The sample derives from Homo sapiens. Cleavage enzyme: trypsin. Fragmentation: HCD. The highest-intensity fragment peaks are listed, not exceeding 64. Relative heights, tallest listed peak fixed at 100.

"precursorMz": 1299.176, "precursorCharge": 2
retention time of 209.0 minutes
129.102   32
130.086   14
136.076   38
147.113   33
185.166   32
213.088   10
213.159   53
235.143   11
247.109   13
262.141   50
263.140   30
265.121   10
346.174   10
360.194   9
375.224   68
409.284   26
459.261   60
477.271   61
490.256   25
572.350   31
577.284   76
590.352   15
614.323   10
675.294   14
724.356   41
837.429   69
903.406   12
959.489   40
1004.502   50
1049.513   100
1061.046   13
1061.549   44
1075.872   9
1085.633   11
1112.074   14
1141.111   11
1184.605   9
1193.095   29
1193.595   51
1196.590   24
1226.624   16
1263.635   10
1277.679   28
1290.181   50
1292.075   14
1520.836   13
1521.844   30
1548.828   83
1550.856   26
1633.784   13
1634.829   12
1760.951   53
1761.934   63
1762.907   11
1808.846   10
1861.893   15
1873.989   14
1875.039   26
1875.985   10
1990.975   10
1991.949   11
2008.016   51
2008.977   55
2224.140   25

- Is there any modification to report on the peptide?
  No.

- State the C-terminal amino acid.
  Lysine (K).

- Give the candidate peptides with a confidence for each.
  LVYTLPLERTNTFPDLFSDLDK
Match confidence: firm, 99%
Competing matches: none in contention

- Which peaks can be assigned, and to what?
  - y_1-H2O+, 129.102
- y_1-NH3+, 130.086
- imm(Y), 136.076
- y_1+, 147.113
- a_2+, 185.166
- internal-PD, 213.088
- b_2+, 213.159
- internal-VY-CO, 235.143
- y_2+, 262.141
- internal-VY, 263.140
- internal-TFP, 346.174
- y_3+, 375.224
- b_4-H2O+, 459.261
- b_4+, 477.271
- y_4+, 490.256
- b_5-H2O+, 572.350
- y_5+, 577.284
- b_5+, 590.352
- internal-PDLFSD, 675.294
- y_6+, 724.356
- y_7+, 837.429
- y_17++, 1004.502
- y_9+, 1049.513
- y_18++, 1061.046
- b_9+, 1085.633
- b_19++, 1112.074
- y_20-NH3++, 1184.605
- y_20++, 1193.095
- y_20++ isotope, 1193.595
- y_10+, 1196.590
- prec-H2O++, 1290.181
- b_13+, 1548.828
- b_15+, 1760.951
- b_16+, 1873.989
- y_17-NH3+, 1990.975
- y_17+, 2008.016